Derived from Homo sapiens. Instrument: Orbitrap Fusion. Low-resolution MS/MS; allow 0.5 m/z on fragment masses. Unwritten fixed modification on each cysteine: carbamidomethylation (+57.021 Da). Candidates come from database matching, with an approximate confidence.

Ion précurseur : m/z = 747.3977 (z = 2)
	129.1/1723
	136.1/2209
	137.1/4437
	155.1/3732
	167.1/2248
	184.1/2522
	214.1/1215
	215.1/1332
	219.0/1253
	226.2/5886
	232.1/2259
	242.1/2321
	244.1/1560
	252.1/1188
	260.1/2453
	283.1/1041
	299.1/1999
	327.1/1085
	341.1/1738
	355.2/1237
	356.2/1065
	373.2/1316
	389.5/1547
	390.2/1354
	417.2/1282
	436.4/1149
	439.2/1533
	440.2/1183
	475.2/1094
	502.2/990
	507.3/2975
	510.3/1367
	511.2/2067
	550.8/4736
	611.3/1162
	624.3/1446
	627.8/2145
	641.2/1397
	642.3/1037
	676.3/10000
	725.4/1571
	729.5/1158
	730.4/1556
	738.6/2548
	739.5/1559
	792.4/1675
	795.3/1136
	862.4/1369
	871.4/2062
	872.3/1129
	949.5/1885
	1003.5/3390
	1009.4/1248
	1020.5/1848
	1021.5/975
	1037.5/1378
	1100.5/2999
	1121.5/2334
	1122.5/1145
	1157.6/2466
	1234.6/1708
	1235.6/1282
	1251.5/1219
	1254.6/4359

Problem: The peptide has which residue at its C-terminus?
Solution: Lysine, symbol K.

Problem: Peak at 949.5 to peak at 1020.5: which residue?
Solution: The gap is 71.0, which matches alanine (A), residue mass 71.0.

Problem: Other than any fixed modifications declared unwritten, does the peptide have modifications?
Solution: Affirmative: a heavy SILAC label on K14.

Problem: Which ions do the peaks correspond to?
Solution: y1 = 155.1, y2 = 226.2, y3 = 341.1, y4 = 440.2, y5 = 511.2, y6 = 624.3, y7 = 725.4, y8 = 862.4, y9 = 949.5, y9++ = 475.2, y10 = 1020.5, y11 = 1121.5, y12 = 1234.6, b2 = 260.1, b3 = 373.2, y1-H2O = 137.1, y10-NH3 = 1003.5, b2-H2O = 242.1, b3-H2O = 355.2, b10-NH3 = 1037.5, b12-NH3 = 1251.5, a2 = 232.1, parent-H2O++ = 738.6, y10 isotope = 1021.5, y11 isotope = 1122.5, y12 isotope = 1235.6

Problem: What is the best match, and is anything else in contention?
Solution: QMLTASHTLAVDAK[Label:13C(6)15N(2)]
Confidence in the match: 0.99

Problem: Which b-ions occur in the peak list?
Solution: b2 and b3.